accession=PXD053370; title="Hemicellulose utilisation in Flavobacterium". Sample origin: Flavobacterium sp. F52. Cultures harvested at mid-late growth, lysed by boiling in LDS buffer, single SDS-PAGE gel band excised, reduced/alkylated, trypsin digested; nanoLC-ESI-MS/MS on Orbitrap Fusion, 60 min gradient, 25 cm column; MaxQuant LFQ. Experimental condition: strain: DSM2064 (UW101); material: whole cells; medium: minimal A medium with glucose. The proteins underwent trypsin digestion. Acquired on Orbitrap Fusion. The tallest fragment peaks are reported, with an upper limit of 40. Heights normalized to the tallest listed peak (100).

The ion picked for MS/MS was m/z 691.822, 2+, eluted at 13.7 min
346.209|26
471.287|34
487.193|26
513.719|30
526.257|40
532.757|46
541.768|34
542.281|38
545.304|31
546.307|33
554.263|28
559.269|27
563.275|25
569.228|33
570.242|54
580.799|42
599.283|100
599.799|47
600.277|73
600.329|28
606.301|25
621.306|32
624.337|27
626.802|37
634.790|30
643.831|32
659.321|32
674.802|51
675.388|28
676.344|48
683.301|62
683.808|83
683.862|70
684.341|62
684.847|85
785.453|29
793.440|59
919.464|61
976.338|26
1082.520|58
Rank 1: NADYDKMGNQVK
Confidence: very strong
Molecular formula: C57H91N17O21S
Calculated mass: 1381.6296 Da
Explained intensity: 36%
Cleavages seen: 7 of 11
Order taken from the database: D5-K6, G8-Q10, V11-K12
Fragment annotation: y10^2+ at 599.283; prec-NH3^2+ iso1 at 683.808; prec-NH3^2+ at 683.301; y8 at 919.464; y9 at 1082.520; y6 at 676.344; y9-H2O^2+ at 532.757; y9^2+ at 541.768; b10^2+ at 569.228; y6-NH3 at 659.321; y5 at 545.304; y11^2+ at 634.790